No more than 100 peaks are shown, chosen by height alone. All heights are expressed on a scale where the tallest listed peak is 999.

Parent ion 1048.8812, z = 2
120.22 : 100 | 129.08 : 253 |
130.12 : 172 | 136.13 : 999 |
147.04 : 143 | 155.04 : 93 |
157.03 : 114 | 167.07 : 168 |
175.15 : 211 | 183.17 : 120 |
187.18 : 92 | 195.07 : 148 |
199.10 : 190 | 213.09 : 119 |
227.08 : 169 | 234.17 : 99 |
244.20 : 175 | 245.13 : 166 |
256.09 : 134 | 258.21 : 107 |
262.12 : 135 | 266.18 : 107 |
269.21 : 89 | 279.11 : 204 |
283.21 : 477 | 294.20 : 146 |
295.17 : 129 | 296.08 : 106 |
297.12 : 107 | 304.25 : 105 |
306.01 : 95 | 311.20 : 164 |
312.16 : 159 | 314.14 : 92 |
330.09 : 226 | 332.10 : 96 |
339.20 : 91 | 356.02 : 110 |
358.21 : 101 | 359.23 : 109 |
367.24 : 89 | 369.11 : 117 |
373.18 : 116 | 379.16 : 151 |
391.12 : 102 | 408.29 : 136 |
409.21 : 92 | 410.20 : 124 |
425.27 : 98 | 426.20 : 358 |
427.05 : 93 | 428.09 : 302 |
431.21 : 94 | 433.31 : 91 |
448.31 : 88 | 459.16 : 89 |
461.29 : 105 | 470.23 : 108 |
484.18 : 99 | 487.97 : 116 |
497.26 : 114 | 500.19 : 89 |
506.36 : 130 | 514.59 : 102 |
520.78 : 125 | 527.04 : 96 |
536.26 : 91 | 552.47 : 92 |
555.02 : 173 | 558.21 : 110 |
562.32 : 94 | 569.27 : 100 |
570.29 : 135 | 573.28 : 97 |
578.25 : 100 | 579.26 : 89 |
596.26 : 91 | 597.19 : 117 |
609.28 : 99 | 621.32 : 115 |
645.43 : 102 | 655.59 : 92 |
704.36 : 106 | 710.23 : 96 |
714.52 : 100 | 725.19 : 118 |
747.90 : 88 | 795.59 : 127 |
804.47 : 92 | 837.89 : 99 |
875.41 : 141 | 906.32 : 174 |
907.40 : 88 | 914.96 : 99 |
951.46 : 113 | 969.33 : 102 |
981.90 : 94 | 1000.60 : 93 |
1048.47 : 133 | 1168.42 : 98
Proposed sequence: FYDEIYFDSDS(+79.97)EDEDK
How sure: likely, 70%
Not ruled out: FYDEIYFDS(+79.97)DSEDEDK - long shot, 25%
Protein: E2F-associated phosphoprotein (Eapp, Q5BU09)
Neutral mass: 2095.748 Da
Assignments (top candidate): y1-H2O = 129.08, Imm-Y = 136.13, y1 = 147.04, y2 = 262.12, a2 = 283.21, b2 = 311.20, y3 = 391.12, b3-H2O = 408.29, b3 = 426.20, b3 isotope = 427.05, y4 = 506.36, b4 = 555.02, y6-H3PO4 = 704.36, y8-H3PO4 = 906.32, y8-H3PO4 isotope = 907.40, y10-H3PO4 = 1168.42

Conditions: The sample was sourced from Mus musculus. Spectrometer: Orbitrap Fusion Lumos. The fragment scans are low resolution (about ±0.5 m/z).